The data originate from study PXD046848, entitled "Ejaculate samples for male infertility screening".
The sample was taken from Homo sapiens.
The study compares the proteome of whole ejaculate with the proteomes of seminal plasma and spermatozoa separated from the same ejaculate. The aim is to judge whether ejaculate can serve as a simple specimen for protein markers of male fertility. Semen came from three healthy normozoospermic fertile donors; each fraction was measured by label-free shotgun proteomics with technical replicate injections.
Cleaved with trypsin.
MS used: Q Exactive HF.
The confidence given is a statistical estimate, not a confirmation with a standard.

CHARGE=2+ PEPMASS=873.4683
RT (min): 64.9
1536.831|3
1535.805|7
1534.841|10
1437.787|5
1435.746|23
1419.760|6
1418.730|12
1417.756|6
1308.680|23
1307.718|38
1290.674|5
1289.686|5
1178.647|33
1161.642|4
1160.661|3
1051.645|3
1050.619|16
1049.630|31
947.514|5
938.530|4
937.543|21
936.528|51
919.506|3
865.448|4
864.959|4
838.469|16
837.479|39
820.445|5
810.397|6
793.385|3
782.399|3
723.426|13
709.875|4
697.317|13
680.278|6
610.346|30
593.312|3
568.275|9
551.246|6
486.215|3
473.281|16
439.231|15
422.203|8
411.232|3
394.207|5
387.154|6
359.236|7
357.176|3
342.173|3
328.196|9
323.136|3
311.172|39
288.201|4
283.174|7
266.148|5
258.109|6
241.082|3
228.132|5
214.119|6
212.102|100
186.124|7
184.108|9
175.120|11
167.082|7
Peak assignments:
y1 175.120
y2 288.201
y3 359.236
y4 473.281
y5 610.346
y6 723.426
y7 837.479
y8 936.528
y9 1049.630
y10 1178.647
y11 1307.718
y12 1435.746
y13 1534.841
b2 212.102
b3 311.172
b4 439.231
b5 568.275
b6 697.317
b7 810.397
y5-NH3 593.312
y7-NH3 820.445
y8-NH3 919.506
y10-H2O 1160.661
y10-NH3 1161.642
y11-H2O 1289.686
y11-NH3 1290.674
y12-H2O 1417.756
y12-NH3 1418.730
y12-NH3++ 709.875
b4-NH3 422.203
b5-NH3 551.246
b6-NH3 680.278
b7-NH3 793.385
a2 184.108
a3 283.174
parent-NH3++ 864.959
internal-NV-CO 186.124
internal-NV 214.119
internal-QE 258.109
internal-VQE 357.176
internal-QEE 387.154
Putative peptide: PNVQEEIVNIHNALR
Match probability: 0.99
Mods: none | Formula: C75H124N24O24 | Calculated mass: 1744.9220 Da | Explained intensity: 79% | Bond coverage: 13 of 14 | Termini: one end was not made by the enzyme | Order taken from the database: P1-N2